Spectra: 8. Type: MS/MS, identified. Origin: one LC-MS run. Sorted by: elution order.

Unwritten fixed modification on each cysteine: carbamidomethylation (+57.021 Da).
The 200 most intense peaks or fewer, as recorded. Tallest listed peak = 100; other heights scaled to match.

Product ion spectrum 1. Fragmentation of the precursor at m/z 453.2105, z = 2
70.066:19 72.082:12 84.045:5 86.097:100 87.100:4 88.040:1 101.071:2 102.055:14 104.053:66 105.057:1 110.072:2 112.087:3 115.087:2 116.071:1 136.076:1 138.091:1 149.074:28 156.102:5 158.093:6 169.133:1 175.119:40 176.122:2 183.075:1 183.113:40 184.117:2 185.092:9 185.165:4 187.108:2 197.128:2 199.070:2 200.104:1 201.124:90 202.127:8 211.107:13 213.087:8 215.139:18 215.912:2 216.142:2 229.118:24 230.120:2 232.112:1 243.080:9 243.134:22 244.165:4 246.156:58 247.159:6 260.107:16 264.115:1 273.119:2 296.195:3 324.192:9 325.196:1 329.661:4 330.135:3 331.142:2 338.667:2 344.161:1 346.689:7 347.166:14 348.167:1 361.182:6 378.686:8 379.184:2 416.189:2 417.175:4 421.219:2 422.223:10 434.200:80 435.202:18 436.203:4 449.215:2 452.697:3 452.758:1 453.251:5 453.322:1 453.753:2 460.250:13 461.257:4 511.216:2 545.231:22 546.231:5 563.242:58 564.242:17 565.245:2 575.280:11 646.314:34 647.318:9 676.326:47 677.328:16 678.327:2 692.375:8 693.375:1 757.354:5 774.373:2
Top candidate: MQADVDAR
Match probability: 0.99
Assignments:
| m/z | ion |
|---|---|
| 104.053 | Imm-M |
| 246.156 | y2 |
| 175.119 | y1 |
| 646.314 | y6 |
| 545.231 | b5 |
| 260.107 | b2 |
| 460.250 | y4 |
| 72.082 | Imm-V |
| 575.280 | y5 |
| 647.318 | y6 iso1 |
| 243.080 | b2-NH3 |
| 378.686 | y7-H2O++ |
| 247.159 | y2 iso1 |
| 158.093 | y1-NH3 |
| 361.182 | y3 |
| 546.231 | b5 iso1 |
| 757.354 | y7-NH3 |
| 84.045 | Imm-Q-NH3 |
| 461.257 | y4 iso1 |
| 112.087 | Imm-R-NH3 |
| 101.071 | Imm-Q |
| 331.142 | b3 |
| 379.184 | y7-H2O++ iso1 |
| 774.373 | y7 |
| 176.122 | y1 iso1 |
| 88.040 | Imm-D |
| 105.057 | Imm-M iso1 |
| 232.112 | a2 |
| 344.161 | y3-NH3 |
Probably co-isolated: EVLESGDR (2+, m/z 452.72): b2 229.118, y3 347.166, y4 434.200, y5 563.242, y6 676.326

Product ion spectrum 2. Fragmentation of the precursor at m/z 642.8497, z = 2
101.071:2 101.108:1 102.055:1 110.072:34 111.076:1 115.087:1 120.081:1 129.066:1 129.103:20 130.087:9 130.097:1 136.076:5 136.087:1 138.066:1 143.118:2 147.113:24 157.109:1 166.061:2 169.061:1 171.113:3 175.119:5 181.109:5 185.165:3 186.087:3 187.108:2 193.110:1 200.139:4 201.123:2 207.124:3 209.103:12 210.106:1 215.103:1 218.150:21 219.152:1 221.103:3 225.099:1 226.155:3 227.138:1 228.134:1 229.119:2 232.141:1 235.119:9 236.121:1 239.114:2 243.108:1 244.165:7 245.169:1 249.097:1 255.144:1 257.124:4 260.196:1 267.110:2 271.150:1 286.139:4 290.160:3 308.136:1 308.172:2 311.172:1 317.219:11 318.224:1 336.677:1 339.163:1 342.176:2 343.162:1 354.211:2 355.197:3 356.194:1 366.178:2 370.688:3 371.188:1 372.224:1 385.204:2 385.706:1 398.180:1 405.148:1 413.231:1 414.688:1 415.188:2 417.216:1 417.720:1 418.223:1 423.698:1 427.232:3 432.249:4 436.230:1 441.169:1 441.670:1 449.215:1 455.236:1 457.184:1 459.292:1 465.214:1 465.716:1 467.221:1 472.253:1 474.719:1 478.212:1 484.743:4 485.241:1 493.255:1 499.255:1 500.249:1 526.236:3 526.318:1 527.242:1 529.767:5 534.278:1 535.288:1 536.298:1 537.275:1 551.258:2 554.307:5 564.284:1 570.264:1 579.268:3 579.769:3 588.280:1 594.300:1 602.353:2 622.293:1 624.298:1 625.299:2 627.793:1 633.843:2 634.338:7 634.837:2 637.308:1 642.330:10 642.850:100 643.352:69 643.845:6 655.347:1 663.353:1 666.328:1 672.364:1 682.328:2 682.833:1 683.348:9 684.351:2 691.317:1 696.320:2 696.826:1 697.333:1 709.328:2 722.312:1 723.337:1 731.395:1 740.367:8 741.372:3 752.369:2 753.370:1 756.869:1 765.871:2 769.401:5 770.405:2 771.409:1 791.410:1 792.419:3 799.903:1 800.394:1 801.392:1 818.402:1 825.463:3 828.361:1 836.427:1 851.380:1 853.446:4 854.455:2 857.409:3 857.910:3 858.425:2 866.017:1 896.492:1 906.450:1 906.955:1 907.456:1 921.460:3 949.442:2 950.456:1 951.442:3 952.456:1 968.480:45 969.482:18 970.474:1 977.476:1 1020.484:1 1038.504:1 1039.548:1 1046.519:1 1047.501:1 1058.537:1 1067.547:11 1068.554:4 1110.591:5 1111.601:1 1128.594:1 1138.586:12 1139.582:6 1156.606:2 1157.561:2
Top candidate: RGGPSVEGIDVAK
Match probability: 0.99
Assignments:
| m/z | ion |
|---|---|
| 642.850 | parent++ |
| 643.352 | parent++ iso1 |
| 968.480 | b10 |
| 147.113 | y1 |
| 218.150 | y2 |
| 129.103 | y1-H2O |
| 969.482 | b10 iso1 |
| 1138.586 | b12 |
| 317.219 | y3 |
| 1067.547 | b11 |
| 683.348 | b7 |
| 130.087 | y1-NH3 |
| 740.367 | b8 |
| 634.338 | parent-NH3++ |
| 1139.582 | b12 iso1 |
| 554.307 | b6 |
| 1110.591 | y12-H2O |
| 286.139 | int(VEG) |
| 1068.554 | b11 iso1 |
| 484.743 | b10++ |
| 200.139 | y2-H2O |
| 853.446 | b9 |
| 432.249 | y4 |
| 370.688 | b8++ |
| 427.232 | b9++ |
| 825.463 | a9 |
| 741.372 | b8 iso1 |
| 171.113 | int(GI) |
| 633.843 | parent-H2O++ |
| 634.837 | parent-NH3++ iso1 |
| 143.118 | int(GI-CO) |
| 201.123 | y2-NH3 |
| 602.353 | y6 |
| 854.455 | b9 iso1 |
| 187.108 | int(SV) |
| 684.351 | b7 iso1 |
| 229.119 | int(VE) |
| 342.176 | b7++ |
| 1111.601 | y12-H2O iso1 |
| 219.152 | y2 iso1 |
| 731.395 | y7 |
| 485.241 | b10++ iso1 |
| 101.108 | Imm-K |
| 455.236 | b5 |
| 215.103 | int(DV) |
| 318.224 | y3 iso1 |
| 102.055 | Imm-E |
| 537.275 | b6-NH3 |
| 1039.548 | a11 |
| 723.337 | b8-NH3 |
| 666.328 | b7-NH3 |
| 836.427 | b9-NH3 |
| 1128.594 | y12 |
| 371.188 | b8++ iso1 |
| 534.278 | b11++ |
| 271.150 | b3 |

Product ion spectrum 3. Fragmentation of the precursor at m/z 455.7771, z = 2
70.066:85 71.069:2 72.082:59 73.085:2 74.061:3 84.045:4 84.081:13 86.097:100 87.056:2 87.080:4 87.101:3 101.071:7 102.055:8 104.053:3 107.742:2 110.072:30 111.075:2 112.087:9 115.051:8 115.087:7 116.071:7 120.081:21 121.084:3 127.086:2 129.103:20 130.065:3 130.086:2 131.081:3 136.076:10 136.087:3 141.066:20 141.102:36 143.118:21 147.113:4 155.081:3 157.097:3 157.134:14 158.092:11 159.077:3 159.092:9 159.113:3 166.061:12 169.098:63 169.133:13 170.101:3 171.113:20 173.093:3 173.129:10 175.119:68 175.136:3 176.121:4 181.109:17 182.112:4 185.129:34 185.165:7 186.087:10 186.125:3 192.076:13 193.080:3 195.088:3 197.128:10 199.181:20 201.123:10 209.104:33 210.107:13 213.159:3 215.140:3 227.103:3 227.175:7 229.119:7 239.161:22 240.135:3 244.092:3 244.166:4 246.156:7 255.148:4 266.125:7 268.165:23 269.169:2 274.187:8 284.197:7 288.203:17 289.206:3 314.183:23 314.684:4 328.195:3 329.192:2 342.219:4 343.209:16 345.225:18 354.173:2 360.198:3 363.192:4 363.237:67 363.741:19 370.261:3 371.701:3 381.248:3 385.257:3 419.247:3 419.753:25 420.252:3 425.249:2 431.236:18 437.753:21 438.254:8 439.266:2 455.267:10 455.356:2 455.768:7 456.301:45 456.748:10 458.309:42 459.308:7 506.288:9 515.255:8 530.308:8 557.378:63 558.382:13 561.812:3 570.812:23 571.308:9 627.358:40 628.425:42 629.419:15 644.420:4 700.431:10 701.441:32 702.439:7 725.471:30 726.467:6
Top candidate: GGAPAVIAVR
Match probability: 0.99
Assignments:
| m/z | ion |
|---|---|
| 86.097 | Imm-L/I |
| 70.066 | Imm-P |
| 175.119 | y1 |
| 363.237 | y7++ |
| 557.378 | y5 |
| 72.082 | Imm-V |
| 458.309 | y4 |
| 725.471 | y7 |
| 268.165 | int(PAV) |
| 363.741 | y7++ iso1 |
| 345.225 | y3 |
| 558.382 | y5 iso1 |
| 158.092 | a3 |
| 186.087 | b3 |
| 112.087 | Imm-R-NH3 |
| 115.051 | b2 |
| 274.187 | y2 |
| 284.197 | int(AVI) |
| 459.308 | y4 iso1 |
| 176.121 | y1 iso1 |
| 240.135 | int(APA) |
| 328.195 | y3-NH3 |
| 87.101 | Imm-L/I iso1 |
| 381.248 | int(PAVI) |
| 269.169 | int(PAV) iso1 |
| 354.173 | b5 |
| 71.069 | Imm-P iso1 |
| 73.085 | Imm-V iso1 |
| 87.056 | a2 |

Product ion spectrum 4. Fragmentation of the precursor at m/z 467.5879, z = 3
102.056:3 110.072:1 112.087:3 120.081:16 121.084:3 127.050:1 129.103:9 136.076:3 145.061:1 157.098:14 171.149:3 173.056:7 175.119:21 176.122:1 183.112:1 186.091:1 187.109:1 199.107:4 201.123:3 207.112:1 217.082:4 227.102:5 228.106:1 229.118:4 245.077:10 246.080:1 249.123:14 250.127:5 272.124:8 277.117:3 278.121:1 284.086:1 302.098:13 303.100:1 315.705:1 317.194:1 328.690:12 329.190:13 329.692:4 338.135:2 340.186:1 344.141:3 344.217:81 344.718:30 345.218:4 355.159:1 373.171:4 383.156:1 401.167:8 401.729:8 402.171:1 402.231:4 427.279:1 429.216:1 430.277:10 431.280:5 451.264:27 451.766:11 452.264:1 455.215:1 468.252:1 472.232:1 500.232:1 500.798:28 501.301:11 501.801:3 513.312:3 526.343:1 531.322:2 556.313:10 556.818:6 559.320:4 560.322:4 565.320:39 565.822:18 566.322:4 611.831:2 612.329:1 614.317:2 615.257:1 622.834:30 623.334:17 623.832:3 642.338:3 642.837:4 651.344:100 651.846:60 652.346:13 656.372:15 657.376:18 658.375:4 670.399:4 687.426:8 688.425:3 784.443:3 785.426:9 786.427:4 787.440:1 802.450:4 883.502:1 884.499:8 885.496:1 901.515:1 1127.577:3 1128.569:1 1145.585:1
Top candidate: VGDEVVDGSVLRR
Match probability: 0.99
Assignments:
| m/z | ion |
|---|---|
| 651.344 | y12++ |
| 344.217 | y6++ |
| 651.846 | y12++ iso1 |
| 565.320 | y10++ |
| 622.834 | y11++ |
| 344.718 | y6++ iso1 |
| 500.798 | y9++ |
| 451.264 | y8++ |
| 175.119 | y1 |
| 565.822 | y10++ iso1 |
| 623.334 | y11++ iso1 |
| 157.098 | b2 |
| 302.098 | int(GDE) |
| 652.346 | y12++ iso2 |
| 501.301 | y9++ iso1 |
| 451.766 | y8++ iso1 |
| 245.077 | int(DE) |
| 556.313 | y10-H2O++ |
| 129.103 | a2 |
| 785.426 | y7-NH3 |
| 401.167 | b4 |
| 272.124 | b3 |
| 884.499 | y8-NH3 |
| 687.426 | y6 |
| 401.729 | y7++ |
| 173.056 | int(GD) |
| 556.818 | y10-H2O++ iso1 |
| 642.837 | y12-NH3++ |
| 217.082 | int(DE-CO) |
| 566.322 | y10++ iso2 |
| 786.427 | y7-NH3 iso1 |
| 373.171 | a4 |
| 670.399 | y6-NH3 |
| 802.450 | y7 |
| 229.118 | int(EV) |
| 345.218 | y6++ iso2 |
| 402.231 | y7++ iso1 |
| 642.338 | y12-H2O++ |
| 623.832 | y11++ iso2 |
| 688.425 | y6 iso1 |
| 201.123 | int(EV-CO) |
| 112.087 | Imm-R-NH3 |
| 102.056 | Imm-E |
| 784.443 | y7-H2O |
| 501.801 | y9++ iso2 |
| 614.317 | y11-NH3++ |
| 885.496 | y8-NH3 iso1 |
| 901.515 | y8 |
| 145.061 | int(GS) |
| 383.156 | b4-H2O |
| 452.264 | y8++ iso2 |
| 127.050 | int(GS-H2O) |
| 176.122 | y1 iso1 |
| 526.343 | y4-NH3 |
| 303.100 | int(GDE) iso1 |
| 246.080 | int(DE) iso1 |
| 187.109 | int(SV) |
| 427.279 | y3-NH3 |
| 500.232 | b5 |
| 315.705 | y5++ |
| 284.086 | int(GDE-H2O) |
| 402.171 | b4 iso1 |

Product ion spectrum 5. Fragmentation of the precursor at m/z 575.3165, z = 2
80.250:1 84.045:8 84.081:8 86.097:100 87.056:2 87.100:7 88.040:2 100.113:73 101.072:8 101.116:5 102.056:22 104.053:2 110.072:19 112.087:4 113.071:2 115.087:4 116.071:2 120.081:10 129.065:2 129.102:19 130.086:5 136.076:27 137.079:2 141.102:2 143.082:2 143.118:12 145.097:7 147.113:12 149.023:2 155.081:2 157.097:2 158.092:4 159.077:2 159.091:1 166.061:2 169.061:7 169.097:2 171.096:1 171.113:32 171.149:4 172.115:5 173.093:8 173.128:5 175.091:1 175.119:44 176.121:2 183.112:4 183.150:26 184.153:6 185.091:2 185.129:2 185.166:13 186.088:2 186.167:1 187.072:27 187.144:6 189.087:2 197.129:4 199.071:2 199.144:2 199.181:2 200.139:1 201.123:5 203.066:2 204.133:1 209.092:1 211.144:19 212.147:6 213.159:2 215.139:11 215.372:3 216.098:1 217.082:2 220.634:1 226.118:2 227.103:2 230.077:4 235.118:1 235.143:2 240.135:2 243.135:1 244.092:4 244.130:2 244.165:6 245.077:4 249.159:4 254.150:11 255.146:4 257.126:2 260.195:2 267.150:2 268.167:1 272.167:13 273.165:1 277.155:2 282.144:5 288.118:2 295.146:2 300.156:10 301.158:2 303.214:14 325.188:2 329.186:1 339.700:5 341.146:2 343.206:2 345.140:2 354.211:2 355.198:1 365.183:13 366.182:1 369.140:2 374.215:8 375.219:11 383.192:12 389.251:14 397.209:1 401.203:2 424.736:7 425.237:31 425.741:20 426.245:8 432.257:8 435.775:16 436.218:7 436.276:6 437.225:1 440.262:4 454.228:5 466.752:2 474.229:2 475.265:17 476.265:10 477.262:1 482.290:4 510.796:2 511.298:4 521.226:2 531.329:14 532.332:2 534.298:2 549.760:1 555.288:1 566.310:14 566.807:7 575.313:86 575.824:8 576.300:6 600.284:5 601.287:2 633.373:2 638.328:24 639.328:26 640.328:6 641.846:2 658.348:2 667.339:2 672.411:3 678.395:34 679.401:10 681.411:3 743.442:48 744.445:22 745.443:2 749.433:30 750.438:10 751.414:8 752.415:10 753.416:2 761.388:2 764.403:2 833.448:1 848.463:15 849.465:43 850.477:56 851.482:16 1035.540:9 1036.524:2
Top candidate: EGITAFVEKR
Match probability: 0.99
Assignments:
| m/z | ion |
|---|---|
| 86.097 | Imm-L/I |
| 850.477 | y7 |
| 175.119 | y1 |
| 678.395 | y5 |
| 749.433 | y6 |
| 187.072 | b2 |
| 102.056 | a1 |
| 851.482 | y7 iso1 |
| 303.214 | y2 |
| 531.329 | y4 |
| 566.310 | parent-H2O++ |
| 383.192 | b4-H2O |
| 375.219 | y6++ |
| 120.081 | Imm-F |
| 300.156 | b3 |
| 679.401 | y5 iso1 |
| 750.438 | y6 iso1 |
| 84.081 | Imm-K-NH3 |
| 84.045 | Imm-E-H2O |
| 432.257 | y3 |
| 87.100 | Imm-L/I iso1 |
| 169.061 | b2-H2O |
| 566.807 | parent-H2O++ iso1 |
| 454.228 | b5-H2O |
| 339.700 | y5++ |
| 282.144 | b3-H2O |
| 112.087 | Imm-R-NH3 |
| 158.092 | y1-NH3 |
| 482.290 | y8++ |
| 159.077 | a2 |
| 176.121 | y1 iso1 |
| 301.158 | b3 iso1 |
| 401.203 | b4 |
| 532.332 | y4 iso1 |
| 510.796 | y9++ |
| 833.448 | y7-NH3 |
Probably co-isolated: LGEPLYTAQR (2+, m/z 574.31): b2 171.113, y3 374.215, b4 397.209, y4 475.265, y5 638.328, y6 751.414, y7 848.463

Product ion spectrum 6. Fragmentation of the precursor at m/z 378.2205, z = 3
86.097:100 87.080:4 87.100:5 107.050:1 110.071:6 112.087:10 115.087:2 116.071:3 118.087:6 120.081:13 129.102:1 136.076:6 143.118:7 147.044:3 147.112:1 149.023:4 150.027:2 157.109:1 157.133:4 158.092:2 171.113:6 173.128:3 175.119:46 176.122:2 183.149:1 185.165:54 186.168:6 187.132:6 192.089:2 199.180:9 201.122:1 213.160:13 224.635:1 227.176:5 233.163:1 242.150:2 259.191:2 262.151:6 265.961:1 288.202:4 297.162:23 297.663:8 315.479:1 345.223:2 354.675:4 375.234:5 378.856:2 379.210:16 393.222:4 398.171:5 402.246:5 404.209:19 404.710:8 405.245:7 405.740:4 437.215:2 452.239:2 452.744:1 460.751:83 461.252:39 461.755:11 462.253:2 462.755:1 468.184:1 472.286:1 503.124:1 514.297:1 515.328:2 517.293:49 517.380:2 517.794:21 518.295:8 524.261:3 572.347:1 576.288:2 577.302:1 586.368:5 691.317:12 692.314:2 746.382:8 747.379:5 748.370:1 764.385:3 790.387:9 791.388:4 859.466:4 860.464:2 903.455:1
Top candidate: VLLVDRFDR
Match probability: 0.99
Assignments:
| m/z | ion |
|---|---|
| 86.097 | Imm-L/I |
| 460.751 | y7++ |
| 185.165 | a2 |
| 517.293 | y8++ |
| 175.119 | y1 |
| 461.252 | y7++ iso1 |
| 297.162 | y4++ |
| 517.794 | y8++ iso1 |
| 404.209 | y6++ |
| 120.081 | Imm-F |
| 213.160 | b2 |
| 691.317 | y5-NH3 |
| 461.755 | y7++ iso2 |
| 112.087 | Imm-R-NH3 |
| 790.387 | y6-NH3 |
| 199.180 | int(LL-CO) |
| 518.295 | y8++ iso2 |
| 404.710 | y6++ iso1 |
| 297.663 | y4++ iso1 |
| 186.168 | a2 iso1 |
| 87.100 | Imm-L/I iso1 |
| 227.176 | int(LL) |
| 791.388 | y6-NH3 iso1 |
| 354.675 | y5++ |
| 452.239 | y7-NH3++ |
| 437.215 | y3 |
| 158.092 | y1-NH3 |
| 176.122 | y1 iso1 |
| 576.288 | y4-NH3 |
| 462.253 | y7++ iso3 |
| 452.744 | y7-NH3++ iso1 |
| 157.109 | y1-H2O |

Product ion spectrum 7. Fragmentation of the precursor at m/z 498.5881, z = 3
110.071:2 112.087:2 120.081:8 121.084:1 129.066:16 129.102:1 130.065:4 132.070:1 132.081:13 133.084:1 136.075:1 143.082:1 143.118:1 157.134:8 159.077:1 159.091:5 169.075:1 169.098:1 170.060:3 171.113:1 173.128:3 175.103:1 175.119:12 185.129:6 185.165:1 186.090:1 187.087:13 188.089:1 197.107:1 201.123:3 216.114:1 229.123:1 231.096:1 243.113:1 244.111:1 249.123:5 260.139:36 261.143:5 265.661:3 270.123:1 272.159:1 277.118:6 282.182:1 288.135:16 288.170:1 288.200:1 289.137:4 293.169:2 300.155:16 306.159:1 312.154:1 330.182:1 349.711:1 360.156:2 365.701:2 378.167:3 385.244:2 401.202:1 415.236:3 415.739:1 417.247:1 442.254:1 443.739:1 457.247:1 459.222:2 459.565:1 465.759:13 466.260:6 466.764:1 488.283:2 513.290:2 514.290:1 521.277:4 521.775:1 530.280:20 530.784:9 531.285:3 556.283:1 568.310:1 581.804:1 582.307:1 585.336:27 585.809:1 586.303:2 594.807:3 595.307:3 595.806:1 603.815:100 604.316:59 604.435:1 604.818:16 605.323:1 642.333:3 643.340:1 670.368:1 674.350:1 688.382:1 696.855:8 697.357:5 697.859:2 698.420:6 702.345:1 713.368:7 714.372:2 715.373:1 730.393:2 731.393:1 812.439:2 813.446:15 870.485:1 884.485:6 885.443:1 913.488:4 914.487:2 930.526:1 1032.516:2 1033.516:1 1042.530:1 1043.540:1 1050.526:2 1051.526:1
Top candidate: TWFETVAEAQRR
Match probability: 0.99
Assignments:
| m/z | ion |
|---|---|
| 603.815 | y10++ |
| 604.316 | y10++ iso1 |
| 260.139 | a2 |
| 530.280 | y9++ |
| 300.155 | int(VAE) |
| 288.135 | b2 |
| 604.818 | y10++ iso2 |
| 465.759 | y8++ |
| 175.119 | y1 |
| 530.784 | y9++ iso1 |
| 696.855 | y11++ |
| 120.081 | Imm-F |
| 713.368 | y6-NH3 |
| 277.118 | int(FE) |
| 466.260 | y8++ iso1 |
| 261.143 | a2 iso1 |
| 249.123 | int(FE-CO) |
| 159.091 | Imm-W |
| 697.357 | y11++ iso1 |
| 913.488 | y8-NH3 |
| 521.277 | y9-H2O++ |
| 289.137 | b2 iso1 |
| 378.167 | int(FET) |
| 642.333 | y5-NH3 |
| 173.128 | int(TV-CO) |
| 594.807 | y10-H2O++ |
| 415.236 | y7++ |
| 265.661 | y4++ |
| 201.123 | int(TV) |
| 531.285 | y9++ iso2 |
| 595.307 | y10-H2O++ iso1 |
| 714.372 | y6-NH3 iso1 |
| 513.290 | y4-NH3 |
| 730.393 | y6 |
| 360.156 | int(FET-H2O) |
| 365.701 | y6++ |
| 812.439 | y7-NH3 |
| 112.087 | Imm-R-NH3 |
| 914.487 | y8-NH3 iso1 |
| 697.859 | y11++ iso2 |
| 521.775 | y9-H2O++ iso1 |
| 466.764 | y8++ iso2 |
| 270.123 | b2-H2O |
| 595.806 | y10-H2O++ iso2 |
| 605.323 | y10++ iso3 |
| 1042.530 | y9-NH3 |
| 457.247 | y8-NH3++ |
| 415.739 | y7++ iso1 |
| 643.340 | y5-NH3 iso1 |
| 143.118 | int(VA-CO) |
| 715.373 | y6-NH3 iso2 |
| 272.159 | int(TVA) |
| 121.084 | Imm-F iso1 |
| 1043.540 | y9-NH3 iso1 |
| 330.182 | y5++ |
| 442.254 | y3-NH3 |
| 171.113 | int(VA) |
| 514.290 | y4-NH3 iso1 |
| 731.393 | y6 iso1 |
| 231.096 | int(ET) |
| 401.202 | int(ETVA) |

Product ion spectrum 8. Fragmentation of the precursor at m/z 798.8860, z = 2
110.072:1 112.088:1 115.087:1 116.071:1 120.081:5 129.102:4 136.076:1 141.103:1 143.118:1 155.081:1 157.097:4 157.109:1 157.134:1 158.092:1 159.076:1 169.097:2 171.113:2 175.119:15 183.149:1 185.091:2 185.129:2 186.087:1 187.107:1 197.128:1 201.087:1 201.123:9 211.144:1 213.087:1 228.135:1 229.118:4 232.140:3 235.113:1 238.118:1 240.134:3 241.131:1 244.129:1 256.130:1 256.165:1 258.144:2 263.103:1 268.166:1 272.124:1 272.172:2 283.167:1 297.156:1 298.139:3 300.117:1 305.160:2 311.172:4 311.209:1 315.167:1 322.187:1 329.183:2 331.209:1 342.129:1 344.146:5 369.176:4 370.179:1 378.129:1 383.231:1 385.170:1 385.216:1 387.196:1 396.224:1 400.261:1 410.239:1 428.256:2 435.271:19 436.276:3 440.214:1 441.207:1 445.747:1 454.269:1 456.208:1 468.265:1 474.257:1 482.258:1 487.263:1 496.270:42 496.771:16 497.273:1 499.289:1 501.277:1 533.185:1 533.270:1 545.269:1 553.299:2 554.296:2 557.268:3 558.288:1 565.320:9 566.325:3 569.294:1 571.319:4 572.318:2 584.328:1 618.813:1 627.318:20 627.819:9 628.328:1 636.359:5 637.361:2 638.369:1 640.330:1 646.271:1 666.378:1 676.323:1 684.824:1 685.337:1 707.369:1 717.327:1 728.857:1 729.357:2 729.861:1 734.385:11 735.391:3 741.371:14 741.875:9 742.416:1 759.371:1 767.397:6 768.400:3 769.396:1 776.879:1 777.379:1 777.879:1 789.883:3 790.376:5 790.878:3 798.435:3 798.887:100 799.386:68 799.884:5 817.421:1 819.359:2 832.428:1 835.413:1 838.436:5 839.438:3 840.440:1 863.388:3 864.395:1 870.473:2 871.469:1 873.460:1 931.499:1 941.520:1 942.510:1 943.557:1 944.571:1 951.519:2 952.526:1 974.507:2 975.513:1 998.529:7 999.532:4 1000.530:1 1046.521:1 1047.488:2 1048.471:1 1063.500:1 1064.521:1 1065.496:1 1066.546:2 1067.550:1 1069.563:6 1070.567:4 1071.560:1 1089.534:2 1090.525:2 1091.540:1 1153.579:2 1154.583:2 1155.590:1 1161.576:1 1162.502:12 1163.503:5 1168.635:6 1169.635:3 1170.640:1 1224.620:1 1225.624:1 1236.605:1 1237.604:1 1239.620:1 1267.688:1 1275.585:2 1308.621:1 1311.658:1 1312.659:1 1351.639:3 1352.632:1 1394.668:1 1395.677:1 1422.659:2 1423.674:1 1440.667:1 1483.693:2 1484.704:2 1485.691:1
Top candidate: DIDFDTRPSDLFR
Match probability: 0.99
Assignments:
| m/z | ion |
|---|---|
| 798.887 | parent++ |
| 799.386 | parent++ iso1 |
| 496.270 | y8++ |
| 627.318 | y10++ |
| 435.271 | y3 |
| 496.771 | y8++ iso1 |
| 175.119 | y1 |
| 741.371 | y12++ |
| 1162.502 | b10 |
| 734.385 | y6 |
| 201.123 | a2 |
| 741.875 | y12++ iso1 |
| 627.819 | y10++ iso1 |
| 120.081 | Imm-F |
| 790.376 | parent-NH3++ |
| 799.884 | parent++ iso2 |
| 1163.503 | b10 iso1 |
| 344.146 | b3 |
| 157.097 | int(PS-CO) |
| 229.118 | b2 |
| 735.391 | y6 iso1 |
| 789.883 | parent-H2O++ |
| 436.276 | y3 iso1 |
| 790.878 | parent-NH3++ iso1 |
| 863.388 | b7 |
| 1351.639 | y11-NH3 |
| 1089.534 | y9-NH3 |
| 1422.659 | b12 |
| 974.507 | y8-NH3 |
| 305.160 | y2-NH3 |
| 1275.585 | b11 |
| 185.091 | int(PS) |
| 158.092 | y1-NH3 |
| 1394.668 | a12 |
| 676.323 | y11-NH3++ |
| 684.824 | y11++ |
| 322.187 | y2 |
| 1423.674 | b12 iso1 |
| 1236.605 | y10-NH3 |
| 1352.632 | y11-NH3 iso1 |
| 873.460 | y7-NH3 |
| 263.103 | int(DF) |
| 487.263 | y8-H2O++ |
| 1395.677 | a12 iso1 |
| 378.129 | int(DFD) |
| 1237.604 | y10-NH3 iso1 |
| 545.269 | y9-NH3++ |
| 445.747 | y7++ |
| 533.270 | y4-NH3 |
| 300.117 | int(PSD) |
| 497.273 | y8++ iso2 |
| 112.088 | Imm-R-NH3 |
| 157.109 | y1-H2O |
| 975.513 | y8-NH3 iso1 |
| 864.395 | b7 iso1 |
Probably co-isolated: GLSAVVAGAEGLPLADR (2+, m/z 798.44): b2 171.113, b3 258.144, b4 329.183, y5 571.319, y8 870.473, y10 998.529, y11 1069.563, y12 1168.635

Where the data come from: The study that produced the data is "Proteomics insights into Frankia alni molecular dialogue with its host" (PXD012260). The specimen is from Frankia alni ACN14a. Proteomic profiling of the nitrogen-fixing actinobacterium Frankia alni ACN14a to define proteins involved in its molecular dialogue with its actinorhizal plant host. Conditions of this sample: strain: ACN14a. Protease used: trypsin. Acquisition was done on Q Exactive.